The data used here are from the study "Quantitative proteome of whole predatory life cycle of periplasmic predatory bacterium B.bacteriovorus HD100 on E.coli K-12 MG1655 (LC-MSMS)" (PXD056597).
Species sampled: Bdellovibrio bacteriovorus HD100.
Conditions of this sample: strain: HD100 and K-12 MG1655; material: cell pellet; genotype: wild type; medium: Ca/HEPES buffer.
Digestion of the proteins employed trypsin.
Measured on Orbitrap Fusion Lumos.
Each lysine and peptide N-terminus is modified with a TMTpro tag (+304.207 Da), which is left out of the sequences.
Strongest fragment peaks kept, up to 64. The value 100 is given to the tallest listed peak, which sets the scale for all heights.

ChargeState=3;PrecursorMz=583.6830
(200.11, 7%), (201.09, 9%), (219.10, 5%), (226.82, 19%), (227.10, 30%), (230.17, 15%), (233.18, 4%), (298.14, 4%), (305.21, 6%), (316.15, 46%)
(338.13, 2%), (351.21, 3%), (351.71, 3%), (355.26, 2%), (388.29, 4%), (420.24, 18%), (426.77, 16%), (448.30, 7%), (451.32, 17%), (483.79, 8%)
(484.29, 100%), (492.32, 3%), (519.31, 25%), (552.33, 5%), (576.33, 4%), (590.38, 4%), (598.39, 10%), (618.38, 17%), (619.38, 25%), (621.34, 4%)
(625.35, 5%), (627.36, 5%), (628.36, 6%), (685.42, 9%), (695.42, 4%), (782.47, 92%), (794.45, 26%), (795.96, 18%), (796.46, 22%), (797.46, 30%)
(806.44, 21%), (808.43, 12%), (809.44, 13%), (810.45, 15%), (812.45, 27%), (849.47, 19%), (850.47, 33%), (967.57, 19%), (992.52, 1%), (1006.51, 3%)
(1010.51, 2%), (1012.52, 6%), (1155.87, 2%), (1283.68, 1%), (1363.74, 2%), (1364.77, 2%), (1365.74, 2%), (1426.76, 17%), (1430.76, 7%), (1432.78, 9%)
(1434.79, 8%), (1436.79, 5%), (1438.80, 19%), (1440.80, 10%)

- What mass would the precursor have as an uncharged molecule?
  The value is 1748.027 Da, the product of (m/z − 1.00728) and 3.

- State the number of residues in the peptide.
  A total of 7 residues.

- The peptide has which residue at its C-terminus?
  The residue is lysine (K).

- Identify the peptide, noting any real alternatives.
  KDDPSFK
Confidence: very strong, 99%

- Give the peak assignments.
  tag ion 305.21
b2(2+) 426.77
y1 451.32
b3(2+) 484.29
b5(2+) 576.33
y2 598.39
y3 685.42
y4 782.47
b3 967.57
y6 1012.52

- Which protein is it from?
  FHA domain-containing protein (Bd0473, Q6MQJ3), residues 363 to 369.